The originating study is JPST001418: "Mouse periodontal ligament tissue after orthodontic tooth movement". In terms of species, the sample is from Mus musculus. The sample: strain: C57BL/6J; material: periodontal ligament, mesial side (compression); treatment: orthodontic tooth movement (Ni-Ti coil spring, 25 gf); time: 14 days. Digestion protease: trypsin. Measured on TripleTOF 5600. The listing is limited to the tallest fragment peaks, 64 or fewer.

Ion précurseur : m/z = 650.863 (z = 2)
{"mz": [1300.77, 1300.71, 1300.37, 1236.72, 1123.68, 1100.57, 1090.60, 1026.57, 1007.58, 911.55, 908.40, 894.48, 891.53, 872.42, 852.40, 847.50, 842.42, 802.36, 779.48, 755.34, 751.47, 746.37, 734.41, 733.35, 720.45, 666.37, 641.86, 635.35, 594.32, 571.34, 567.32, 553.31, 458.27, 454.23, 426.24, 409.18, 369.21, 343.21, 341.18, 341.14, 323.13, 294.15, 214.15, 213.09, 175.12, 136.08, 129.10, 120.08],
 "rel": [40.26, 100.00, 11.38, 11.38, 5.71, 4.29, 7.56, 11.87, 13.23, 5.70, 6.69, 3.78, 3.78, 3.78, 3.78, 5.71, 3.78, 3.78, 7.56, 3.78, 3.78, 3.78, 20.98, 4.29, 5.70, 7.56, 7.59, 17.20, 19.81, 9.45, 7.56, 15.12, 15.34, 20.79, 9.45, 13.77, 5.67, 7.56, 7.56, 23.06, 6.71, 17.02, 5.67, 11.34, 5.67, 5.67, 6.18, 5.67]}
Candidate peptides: {"IPDQLVILDM[+15.9949]K": 0.99}
Modified residues: oxidation on M10
Elemental formula: C58H101N13O18S
Calculated mass: 1299.7108 Da
Matched intensity: 32%
Bond coverage: 7 of 10
Protein match: Transmembrane emp24 domain-containing protein 10 (Tmed10, Q9D1D4)
Location: 117-127
Protein's organism: Mus musculus
Neutral mass: 1299.711 Da
Residues the ladder does not order: P2-Q4, M10-K11
Peak identities:
129.10	y1-H2O
294.15	y2
409.18	y3
426.24	a4
454.23	b4
567.32	b5
594.32	y10 2+
635.35	y5
641.86	prec-H2O 2+
666.37	b6
734.41	y6
779.48	b7
847.50	y7
1007.58	b9